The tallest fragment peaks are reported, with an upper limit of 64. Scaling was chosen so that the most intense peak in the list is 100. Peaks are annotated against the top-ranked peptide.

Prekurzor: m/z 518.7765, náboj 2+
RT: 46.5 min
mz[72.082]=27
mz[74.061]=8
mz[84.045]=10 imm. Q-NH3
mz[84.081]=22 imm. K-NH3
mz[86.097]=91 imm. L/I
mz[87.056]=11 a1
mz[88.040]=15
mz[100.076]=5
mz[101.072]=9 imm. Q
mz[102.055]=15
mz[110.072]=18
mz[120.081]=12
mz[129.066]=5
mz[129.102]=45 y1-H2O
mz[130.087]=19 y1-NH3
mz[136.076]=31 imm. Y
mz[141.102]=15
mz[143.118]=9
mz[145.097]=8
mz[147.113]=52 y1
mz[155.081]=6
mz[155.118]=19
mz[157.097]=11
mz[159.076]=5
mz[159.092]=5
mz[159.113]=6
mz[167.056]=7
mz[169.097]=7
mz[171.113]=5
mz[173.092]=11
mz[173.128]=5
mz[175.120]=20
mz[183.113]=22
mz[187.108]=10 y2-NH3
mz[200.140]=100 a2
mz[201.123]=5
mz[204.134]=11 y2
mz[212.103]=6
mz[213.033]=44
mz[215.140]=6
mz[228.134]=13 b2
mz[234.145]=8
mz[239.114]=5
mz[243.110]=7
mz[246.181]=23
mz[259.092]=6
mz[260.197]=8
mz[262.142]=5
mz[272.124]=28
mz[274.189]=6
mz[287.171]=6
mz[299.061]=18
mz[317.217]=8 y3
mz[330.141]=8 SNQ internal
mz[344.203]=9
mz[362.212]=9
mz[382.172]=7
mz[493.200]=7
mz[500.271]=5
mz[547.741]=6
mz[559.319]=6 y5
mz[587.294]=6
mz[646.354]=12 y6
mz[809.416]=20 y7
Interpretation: NIYSNQLGK 99%
Formula: C45H73N13O15
Calculated mass: 1035.5349 Da
Mass error: +3.4 ppm
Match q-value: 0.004
Organism: Caenorhabditis elegans
Neutral mass: 1035.538 Da
Order not shown by the fragments: N1-I2, N5-Q6

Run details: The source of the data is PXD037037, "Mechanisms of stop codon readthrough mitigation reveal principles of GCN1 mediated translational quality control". The study's record names Caenorhabditis elegans and Homo sapiens. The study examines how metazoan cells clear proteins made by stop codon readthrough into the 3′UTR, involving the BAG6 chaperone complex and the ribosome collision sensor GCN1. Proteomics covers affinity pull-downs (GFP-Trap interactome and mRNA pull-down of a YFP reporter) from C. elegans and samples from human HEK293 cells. The protease here was trypsin. Fragmentation was carried out by HCD, with Q Exactive HF as the instrument.